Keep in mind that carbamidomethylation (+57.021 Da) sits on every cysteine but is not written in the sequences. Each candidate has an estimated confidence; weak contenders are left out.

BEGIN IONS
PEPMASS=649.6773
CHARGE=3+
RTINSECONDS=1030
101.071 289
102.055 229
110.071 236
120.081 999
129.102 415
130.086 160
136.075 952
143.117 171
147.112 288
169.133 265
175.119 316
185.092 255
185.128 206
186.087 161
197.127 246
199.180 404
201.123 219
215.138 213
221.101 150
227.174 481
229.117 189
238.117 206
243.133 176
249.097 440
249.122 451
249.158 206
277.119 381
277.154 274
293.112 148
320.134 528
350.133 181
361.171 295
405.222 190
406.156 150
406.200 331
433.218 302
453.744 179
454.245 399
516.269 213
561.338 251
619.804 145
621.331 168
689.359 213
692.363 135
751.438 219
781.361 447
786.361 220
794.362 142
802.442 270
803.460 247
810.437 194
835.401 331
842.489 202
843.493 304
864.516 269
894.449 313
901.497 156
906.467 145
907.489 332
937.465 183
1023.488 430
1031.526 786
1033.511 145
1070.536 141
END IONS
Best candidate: LGVNYQQIPVNCPFAVK - 0.90
PTMs: only the fixed ones; Calculated monoisotopic mass: 1946.0084 Da; Error: +0.9 ppm; Bond coverage: 4 of 16; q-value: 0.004; Protein: Catalase-A (catA, O77229); Protein's organism: Dictyostelium discoideum; Neutral mass: 1946.010 Da; Stretches of unproven order: L1-I8, P9-V10, N11-C12, P13-V16
Marked peaks: 101.071 [imm Q], 120.081 [imm F], 129.102 [y1-H2O], 130.086 [y1-NH3], 136.075 [imm Y], 143.117 [a2], 147.112 [y1], 516.269 [y9^2+], 561.338 [y5], 835.401 [y7], 1031.526 [y9]

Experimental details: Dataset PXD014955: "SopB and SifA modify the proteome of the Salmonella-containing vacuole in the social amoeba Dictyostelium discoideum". The study's record names Dictyostelium discoideum and Salmonella enterica subsp. enterica serovar Typhimurium str. 14028S. The digest was prepared with trypsin. Run on Q Exactive, fragmented with HCD.